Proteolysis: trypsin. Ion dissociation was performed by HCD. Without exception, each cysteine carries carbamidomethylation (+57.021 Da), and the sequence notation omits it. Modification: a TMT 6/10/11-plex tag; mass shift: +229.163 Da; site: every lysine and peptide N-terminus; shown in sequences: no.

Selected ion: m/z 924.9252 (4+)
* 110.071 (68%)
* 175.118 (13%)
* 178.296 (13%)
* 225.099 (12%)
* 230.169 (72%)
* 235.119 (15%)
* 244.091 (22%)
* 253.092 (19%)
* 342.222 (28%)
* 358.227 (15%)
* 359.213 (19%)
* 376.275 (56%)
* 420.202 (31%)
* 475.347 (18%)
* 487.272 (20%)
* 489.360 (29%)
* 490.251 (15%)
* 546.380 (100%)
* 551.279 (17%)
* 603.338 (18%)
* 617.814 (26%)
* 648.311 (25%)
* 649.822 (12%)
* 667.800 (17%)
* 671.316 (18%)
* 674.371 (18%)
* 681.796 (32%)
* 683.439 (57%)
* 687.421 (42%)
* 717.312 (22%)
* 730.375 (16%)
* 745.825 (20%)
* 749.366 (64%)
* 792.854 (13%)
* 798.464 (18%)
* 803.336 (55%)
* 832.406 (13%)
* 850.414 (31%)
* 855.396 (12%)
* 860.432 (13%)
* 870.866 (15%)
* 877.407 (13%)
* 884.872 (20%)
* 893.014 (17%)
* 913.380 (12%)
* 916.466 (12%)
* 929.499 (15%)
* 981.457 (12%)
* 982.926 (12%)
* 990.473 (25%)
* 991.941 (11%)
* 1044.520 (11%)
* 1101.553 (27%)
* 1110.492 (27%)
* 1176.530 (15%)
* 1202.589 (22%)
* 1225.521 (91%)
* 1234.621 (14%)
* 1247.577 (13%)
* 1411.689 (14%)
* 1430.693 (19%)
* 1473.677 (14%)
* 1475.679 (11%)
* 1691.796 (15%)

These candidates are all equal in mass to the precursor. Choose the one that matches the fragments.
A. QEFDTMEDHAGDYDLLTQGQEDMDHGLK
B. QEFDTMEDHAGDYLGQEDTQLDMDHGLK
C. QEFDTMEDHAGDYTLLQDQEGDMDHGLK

C, namely QEFDTMEDHAGDYTLLQDQEGDMDHGLK. Count the b and y ions that match: 20 for A, 20 for B and 24 for C.

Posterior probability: 0.99
Interpreted peaks:
* 546.380 = y3
* 1225.521 = b8
* 230.169 = whole tag
* 110.071 = Imm-H
* 749.366 = b4
* 683.439 = y4
* 376.275 = y1
* 803.336 = b12++
* 681.796 = b9++
* 850.414 = b5
* 489.360 = y2
* 342.222 = y4++
* 1101.553 = y8
* 1110.492 = b7
* 717.312 = b10++
* 244.091 = int(QD)
* 487.272 = b2
* 884.872 = b13++
* 745.825 = b11++
* 253.092 = int(DH)
* 798.464 = y5
* 671.316 = y10-NH3++
* 551.279 = y8++
* 358.227 = b1
* 929.499 = y6
* 1473.677 = y11
* 792.854 = y12-NH3++
* 832.406 = b5-H2O
* 981.457 = b6
* 982.926 = b15-H2O++
* 225.099 = int(DH-CO)
* 991.941 = b15++
* 1044.520 = y7